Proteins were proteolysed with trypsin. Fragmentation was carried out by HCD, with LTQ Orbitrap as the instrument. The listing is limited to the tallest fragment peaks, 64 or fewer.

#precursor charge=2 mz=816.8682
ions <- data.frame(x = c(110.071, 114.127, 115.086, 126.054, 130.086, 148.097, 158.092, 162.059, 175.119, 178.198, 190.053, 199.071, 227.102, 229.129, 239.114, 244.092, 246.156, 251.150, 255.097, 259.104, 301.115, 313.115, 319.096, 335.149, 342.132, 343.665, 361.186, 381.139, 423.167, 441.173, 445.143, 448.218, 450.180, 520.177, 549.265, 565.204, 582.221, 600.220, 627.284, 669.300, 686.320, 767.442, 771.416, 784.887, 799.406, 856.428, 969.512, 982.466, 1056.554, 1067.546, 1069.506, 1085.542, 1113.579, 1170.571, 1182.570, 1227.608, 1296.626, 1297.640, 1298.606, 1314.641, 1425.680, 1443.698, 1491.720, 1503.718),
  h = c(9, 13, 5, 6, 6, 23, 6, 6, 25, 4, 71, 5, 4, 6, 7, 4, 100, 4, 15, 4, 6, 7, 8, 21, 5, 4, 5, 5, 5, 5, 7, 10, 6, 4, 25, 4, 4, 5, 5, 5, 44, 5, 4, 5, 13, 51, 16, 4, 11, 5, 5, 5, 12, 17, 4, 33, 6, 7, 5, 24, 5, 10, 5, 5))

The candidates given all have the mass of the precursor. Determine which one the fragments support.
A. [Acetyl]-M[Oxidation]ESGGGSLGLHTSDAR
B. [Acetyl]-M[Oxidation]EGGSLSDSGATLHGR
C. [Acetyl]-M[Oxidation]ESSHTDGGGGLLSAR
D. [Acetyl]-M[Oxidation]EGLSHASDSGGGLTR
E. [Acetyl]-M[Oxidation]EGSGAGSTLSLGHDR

It's A: [Acetyl]-M[Oxidation]ESGGGSLGLHTSDAR. Matches (b and y ions) = 17 for A, 7 for B, 7 for C, 5 for D and 8 for E.

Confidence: firm
Annotated peaks: H immonium 110.07, y1-NH3+ 158.09, a1+ 162.06, y1+ 175.12, b1+ 190.05, y2-NH3+ 229.13, int. HT 239.11, y2+ 246.16, int. LH 251.15, b2-CH4SO+ 255.10, int. SGGG 259.10, b2+ 319.10, b3-CH4SO+ 342.13, y3+ 361.19, int. HTSD 441.17, b4-H2O+ 445.14, y4+ 448.22, b5+ 520.18, y5+ 549.27, y6-NH3+ 669.30, y6+ 686.32, y7+ 799.41, y8+ 856.43, y9+ 969.51, y10+ 1056.55, y11+ 1113.58, y13+ 1227.61, y14-H2O+ 1296.63, y14-H2O+ 13C 1297.64, y14+ 1314.64, y15-H2O+ 1425.68, y15+ 1443.70